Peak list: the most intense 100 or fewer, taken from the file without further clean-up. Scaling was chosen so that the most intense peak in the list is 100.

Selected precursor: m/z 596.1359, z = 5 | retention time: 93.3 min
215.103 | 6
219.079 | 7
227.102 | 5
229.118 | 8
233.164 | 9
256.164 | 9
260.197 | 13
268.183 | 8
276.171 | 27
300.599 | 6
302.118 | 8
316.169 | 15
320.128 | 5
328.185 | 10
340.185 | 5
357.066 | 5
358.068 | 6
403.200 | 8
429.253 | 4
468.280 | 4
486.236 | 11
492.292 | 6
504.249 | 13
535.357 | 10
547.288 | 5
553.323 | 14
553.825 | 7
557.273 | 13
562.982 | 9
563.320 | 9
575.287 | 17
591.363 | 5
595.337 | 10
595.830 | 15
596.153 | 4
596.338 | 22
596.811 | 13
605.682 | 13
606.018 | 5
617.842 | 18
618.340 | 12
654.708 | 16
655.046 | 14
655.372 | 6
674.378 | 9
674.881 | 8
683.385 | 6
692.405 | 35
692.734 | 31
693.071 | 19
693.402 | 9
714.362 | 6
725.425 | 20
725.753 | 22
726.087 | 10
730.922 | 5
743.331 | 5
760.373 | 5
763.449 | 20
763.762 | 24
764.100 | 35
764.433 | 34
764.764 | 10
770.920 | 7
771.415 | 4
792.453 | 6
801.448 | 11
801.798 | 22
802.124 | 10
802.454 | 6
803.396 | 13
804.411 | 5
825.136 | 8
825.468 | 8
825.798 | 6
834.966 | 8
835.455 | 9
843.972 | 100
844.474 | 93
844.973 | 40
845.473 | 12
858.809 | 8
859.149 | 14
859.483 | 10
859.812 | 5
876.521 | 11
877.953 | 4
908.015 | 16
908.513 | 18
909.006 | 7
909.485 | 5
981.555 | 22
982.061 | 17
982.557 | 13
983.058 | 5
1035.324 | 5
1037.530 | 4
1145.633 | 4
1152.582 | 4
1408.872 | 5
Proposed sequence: ALAM(ox)TALDVIFKPELLEGIREDFKLK (prob. 99%)
Mods: oxidation on M4
Formula: C137H226N32O39S
Calculated mass: 2975.6406 Da
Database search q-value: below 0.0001
From protein: Xaa-Arg dipeptidase (PM20D2, Q8IYS1)
Measured neutral mass: 2975.643 Da
Order not shown by the fragments: A1-A3, P13-E14, G18-D22, F23-K24, L25-K26
Identified fragments:
- internal DV, 215.103
- internal AM(ox), 219.079
- internal PE, 227.102
- internal LD, 229.118
- b_3, 256.164
- y_2, 260.197
- y_4^2, 268.183
- internal FK, 276.171
- internal AM(ox)T-H2O, 302.118
- internal AM(ox)T, 320.128
- internal LDV, 328.185
- internal PEL, 340.185
- b_4, 403.200
- internal KPEL, 468.280
- b_5-H2O, 486.236
- b_5, 504.249
- y_4, 535.357
- a_6, 547.288
- y_9^2, 553.323
- y_9^2 M+1, 553.825
- b_6-H2O, 557.273
- y_14^3, 562.982
- y_14^3 M+1, 563.320
- b_6, 575.287
- y_15^3, 605.682
- y_15^3 M+1, 606.018
- y_10^2, 617.842
- y_10^2 M+1, 618.340
- y_16^3, 654.708
- y_16^3 M+1, 655.046
- y_11^2, 674.378
- y_11^2 M+1, 674.881
- y_17^3, 692.405
- y_17^3 M+1, 692.734
- y_17^3 M+2, 693.071
- y_17^3 M+3, 693.402
- y_18^3, 725.425
- y_18^3 M+1, 725.753
- y_18^3 M+2, 726.087
- y_12^2, 730.922
- y_19^3, 763.762
- y_19^3 M+1, 764.100
- y_19^3 M+2, 764.433
- y_19^3 M+3, 764.764
- y_20^3, 801.448
- b_8, 803.396
- y_21^3, 825.136
- y_21^3 M+1, 825.468
- y_21^3 M+2, 825.798
- y_14-H2O^2, 834.966
- y_14-NH3^2, 835.455
- y_14^2, 843.972
- y_14^2 M+1, 844.474
- y_14^2 M+2, 844.973
- y_14^2 M+3, 845.473
- y_22^3, 858.809
- y_22^3 M+1, 859.149
- y_22^3 M+2, 859.483
- y_22^3 M+3, 859.812
- y_15^2, 908.015
- y_15^2 M+1, 908.513
- y_16^2, 981.555
- y_16^2 M+1, 982.061
- y_16^2 M+2, 982.557
- y_16^2 M+3, 983.058

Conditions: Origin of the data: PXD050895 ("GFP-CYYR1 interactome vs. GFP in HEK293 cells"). The sample is from Homo sapiens. GFP-Trap pull-down from transfected HEK293 lysates, on-bead trypsin/LysC digestion, C18 StageTip desalting; nanoLC (50 cm C18, 91 min gradient) on Q Exactive HF-X, data-dependent top-20 HCD, label-free quantification. Conditions of this sample: strain: HEK293; material: cell lysate; extract: GFP-Trap affinity pull-down. The digestion used trypsin. Recorded with HCD fragmentation (instrument: Q Exactive HF-X).